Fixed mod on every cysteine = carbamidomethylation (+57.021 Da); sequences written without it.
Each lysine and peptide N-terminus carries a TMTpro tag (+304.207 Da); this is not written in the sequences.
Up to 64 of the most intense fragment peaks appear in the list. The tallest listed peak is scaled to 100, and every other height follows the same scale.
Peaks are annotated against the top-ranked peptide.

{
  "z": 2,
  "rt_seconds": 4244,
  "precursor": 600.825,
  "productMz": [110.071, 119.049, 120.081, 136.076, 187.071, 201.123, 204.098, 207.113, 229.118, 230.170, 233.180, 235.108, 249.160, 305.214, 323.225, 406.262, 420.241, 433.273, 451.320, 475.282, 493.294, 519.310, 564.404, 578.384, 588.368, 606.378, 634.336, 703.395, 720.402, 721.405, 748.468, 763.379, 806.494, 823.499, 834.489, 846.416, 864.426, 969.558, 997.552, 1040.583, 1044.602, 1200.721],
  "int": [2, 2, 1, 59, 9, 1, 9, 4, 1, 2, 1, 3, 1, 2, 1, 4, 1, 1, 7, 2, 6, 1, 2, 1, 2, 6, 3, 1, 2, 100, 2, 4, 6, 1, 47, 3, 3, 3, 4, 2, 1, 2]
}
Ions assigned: 204.098: y2, 406.262: b1, 493.294: b2, 606.378: b3, 721.405: b4, 834.489: b5, 997.552: b6, 187.071: y2-NH3, 475.282: b2-H2O, 588.368: b3-H2O, 703.395: b4-H2O, 578.384: a3, 806.494: a5, 969.558: a6, 201.123: internal SL, 207.113: internal YA-CO, 229.118: internal LD, 235.108: internal YA, 136.076: imm(Y), 305.214: intact tag
Peptide: TSLDLYAN (99%)
Calculated mass: 1199.6359 Da
Explained intensity: 85%
Bond coverage: 6 of 7
Protein match: Isocitrate dehydrogenase [NAD] subunit gamma 1, mitochondrial (Idh3g, P41565)
Protein positions: 137-144

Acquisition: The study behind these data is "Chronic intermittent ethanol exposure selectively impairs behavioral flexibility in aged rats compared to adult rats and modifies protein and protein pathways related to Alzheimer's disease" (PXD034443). This sample is of Rattus norvegicus origin. Conditions of this sample: material: hippocampus; time: aged (70 weeks old at start); tmt mix: ethanol gavage and water gavage rats; fraction: 21. Cleaved with trypsin. What were the spectra measured on? Q Exactive HF.